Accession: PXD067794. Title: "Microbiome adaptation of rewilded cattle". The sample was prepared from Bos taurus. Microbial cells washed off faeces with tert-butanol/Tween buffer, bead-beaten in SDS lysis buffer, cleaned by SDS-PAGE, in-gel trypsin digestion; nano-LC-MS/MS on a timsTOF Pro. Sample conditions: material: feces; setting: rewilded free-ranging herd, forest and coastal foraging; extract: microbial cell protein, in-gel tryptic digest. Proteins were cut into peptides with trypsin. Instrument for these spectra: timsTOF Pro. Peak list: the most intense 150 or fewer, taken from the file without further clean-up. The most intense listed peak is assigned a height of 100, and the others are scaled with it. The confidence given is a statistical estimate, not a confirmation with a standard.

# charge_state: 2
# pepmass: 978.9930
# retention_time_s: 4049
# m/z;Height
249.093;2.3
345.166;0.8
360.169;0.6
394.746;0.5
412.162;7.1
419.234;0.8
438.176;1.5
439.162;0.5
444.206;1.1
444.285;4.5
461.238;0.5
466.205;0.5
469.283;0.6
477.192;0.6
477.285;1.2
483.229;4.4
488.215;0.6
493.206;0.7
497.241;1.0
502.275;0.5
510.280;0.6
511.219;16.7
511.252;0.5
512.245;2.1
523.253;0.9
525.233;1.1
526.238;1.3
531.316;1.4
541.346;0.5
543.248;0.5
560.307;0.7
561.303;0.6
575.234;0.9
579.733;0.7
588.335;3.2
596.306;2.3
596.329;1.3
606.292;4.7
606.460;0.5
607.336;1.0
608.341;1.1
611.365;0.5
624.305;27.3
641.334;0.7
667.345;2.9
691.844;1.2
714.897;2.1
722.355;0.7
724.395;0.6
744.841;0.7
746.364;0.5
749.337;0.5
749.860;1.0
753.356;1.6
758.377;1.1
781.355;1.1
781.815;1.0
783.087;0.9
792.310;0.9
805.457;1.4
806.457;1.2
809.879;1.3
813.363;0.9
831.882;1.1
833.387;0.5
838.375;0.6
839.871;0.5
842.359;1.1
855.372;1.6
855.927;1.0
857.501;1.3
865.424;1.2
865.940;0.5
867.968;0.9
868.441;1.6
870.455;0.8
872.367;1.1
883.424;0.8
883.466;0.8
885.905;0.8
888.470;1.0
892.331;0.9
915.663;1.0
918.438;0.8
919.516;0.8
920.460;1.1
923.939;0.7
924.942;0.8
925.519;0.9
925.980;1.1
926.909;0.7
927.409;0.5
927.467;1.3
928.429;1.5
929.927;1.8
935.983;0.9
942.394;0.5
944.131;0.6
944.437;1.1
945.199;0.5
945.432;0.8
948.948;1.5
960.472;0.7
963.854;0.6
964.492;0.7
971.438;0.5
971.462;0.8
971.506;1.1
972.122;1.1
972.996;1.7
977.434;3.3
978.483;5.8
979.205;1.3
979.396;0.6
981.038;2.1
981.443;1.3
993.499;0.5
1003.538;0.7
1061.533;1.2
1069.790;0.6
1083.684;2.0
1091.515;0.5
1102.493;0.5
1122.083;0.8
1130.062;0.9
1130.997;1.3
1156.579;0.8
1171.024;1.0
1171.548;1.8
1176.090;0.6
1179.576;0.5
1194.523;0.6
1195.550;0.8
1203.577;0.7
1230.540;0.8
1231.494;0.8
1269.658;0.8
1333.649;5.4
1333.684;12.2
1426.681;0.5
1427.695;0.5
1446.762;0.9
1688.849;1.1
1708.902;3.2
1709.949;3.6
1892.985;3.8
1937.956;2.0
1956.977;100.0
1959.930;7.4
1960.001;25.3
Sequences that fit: {"TM[+15.9949]YVIPFSM[+15.9949]GPLGSPLSK": "90%"}
Mods: oxidation on M2 and oxidation on M9
Theoretical neutral mass: 1955.9737 Da
Precursor mass error: -1.1 ppm
Matched intensity: 54%
Backbone bonds with an ion: 9 of 17
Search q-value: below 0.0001
Protein match: Phosphoenolpyruvate carboxykinase, cytosolic [GTP] (PCK1, Q8HYZ4)
Measured neutral mass: 1955.971 Da
Stretches of unproven order: T1-M2, P6-F7, S8-M9, G10-L12, P15-K18
Annotation:
- 444.285: y4
- 531.316: y5
- 588.335: y6
- 1333.684: y13
- 667.345: y13^2
- 1446.762: y14
- 1708.902: y16
- 249.093: b2
- 412.162: b3
- 511.219: b4
- 624.305: b5
- 868.441: b7
- 1102.493: b9
- 1426.681: b13
- 714.897: y14-H2O^2
- 493.206: b4-H2O
- 560.307: b5-CH4SO
- 606.292: b5-H2O
- 483.229: a4
- 1956.977: parent
- 1427.695: b13 isotope